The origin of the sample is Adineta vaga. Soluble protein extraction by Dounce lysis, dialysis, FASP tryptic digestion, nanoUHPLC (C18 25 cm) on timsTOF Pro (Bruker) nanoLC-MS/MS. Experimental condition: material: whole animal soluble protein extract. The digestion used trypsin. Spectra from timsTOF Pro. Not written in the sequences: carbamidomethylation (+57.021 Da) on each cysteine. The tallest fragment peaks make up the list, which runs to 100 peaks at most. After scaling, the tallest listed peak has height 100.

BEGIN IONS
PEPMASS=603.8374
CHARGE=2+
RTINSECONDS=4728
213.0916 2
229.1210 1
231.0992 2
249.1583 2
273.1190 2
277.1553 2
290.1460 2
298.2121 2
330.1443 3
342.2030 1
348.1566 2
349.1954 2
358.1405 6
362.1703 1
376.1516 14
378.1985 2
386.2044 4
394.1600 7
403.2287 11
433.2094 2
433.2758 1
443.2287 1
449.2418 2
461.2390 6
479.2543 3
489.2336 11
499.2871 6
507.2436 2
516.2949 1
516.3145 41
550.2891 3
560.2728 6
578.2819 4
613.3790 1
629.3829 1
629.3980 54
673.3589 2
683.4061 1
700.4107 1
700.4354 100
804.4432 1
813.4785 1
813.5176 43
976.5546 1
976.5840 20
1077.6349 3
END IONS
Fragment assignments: y2 290.1460 | y3 403.2287 | y4 516.3145 | y5 629.3980 | y6 700.4354 | y7 813.5176 | y8 976.5840 | y9 1077.6349 | b2 231.0992 | b3 394.1600 | b4 507.2436 | b5 578.2819 | b7 804.4432 | y2-NH3 273.1190 | y3-NH3 386.2044 | y4-NH3 499.2871 | y6-NH3 683.4061 | y6-NH3++ 342.2030 | b3-H2O 376.1516 | b4-H2O 489.2336 | b5-H2O 560.2728 | b6-H2O 673.3589 | a5 550.2891 | internal YL-CO 249.1583 | internal YL 277.1553 | internal LAI 298.2121 | internal TYLA 449.2418
ID: ETYLAILLDR (confidence 0.99)
PTMs: none
Formula: C55H91N13O17
Theoretical neutral mass: 1205.6656 Da
Mass error: -4.4 ppm
Explained intensity: 90%
Bonds covered: 8 of 9
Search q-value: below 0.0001
Neutral mass: 1205.660 Da
Order not shown by the fragments: D9-R10